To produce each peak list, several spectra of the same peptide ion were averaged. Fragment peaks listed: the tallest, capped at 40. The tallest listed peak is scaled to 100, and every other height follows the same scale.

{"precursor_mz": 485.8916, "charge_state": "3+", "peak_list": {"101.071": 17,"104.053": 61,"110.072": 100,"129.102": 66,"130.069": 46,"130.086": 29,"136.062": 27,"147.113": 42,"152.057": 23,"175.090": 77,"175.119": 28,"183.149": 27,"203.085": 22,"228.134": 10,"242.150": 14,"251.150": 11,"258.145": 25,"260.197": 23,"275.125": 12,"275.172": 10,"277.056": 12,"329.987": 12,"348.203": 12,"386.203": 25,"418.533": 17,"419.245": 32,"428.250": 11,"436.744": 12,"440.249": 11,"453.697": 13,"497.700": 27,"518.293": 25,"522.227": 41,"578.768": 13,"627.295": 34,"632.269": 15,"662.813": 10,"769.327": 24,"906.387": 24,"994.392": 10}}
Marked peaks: 147.11 [y1], 260.20 [y2], 632.27 [y4], 769.33 [y5], 906.39 [y6], 453.70 [y6^2], 522.23 [y7^2], 578.77 [y8^2], 627.30 [y9^2], 418.53 [y9^3], 662.81 [y10^2], 203.09 [b2], 129.10 [y1-H2O], 130.09 [y1-NH3], 175.09 [a2], 251.15 [internal IH], 275.13 [internal HH], 348.20 [internal PIH], 419.25 [internal APIH], 104.05 [Imm-M], 110.07 [Imm-H]
Top hit: MAPIHHHY[Phospho]ELK (99%)
Modified residues: phosphorylation on Y8
Explained intensity: 65%
Cleavages seen: 9 of 10
Protein match: Phospho-N-acetylmuramoyl-pentapeptide-transferase (mraY, P0A6W3)
Location: 321-331

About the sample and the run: The sample was sourced from Escherichia coli. Frag. method: HCD.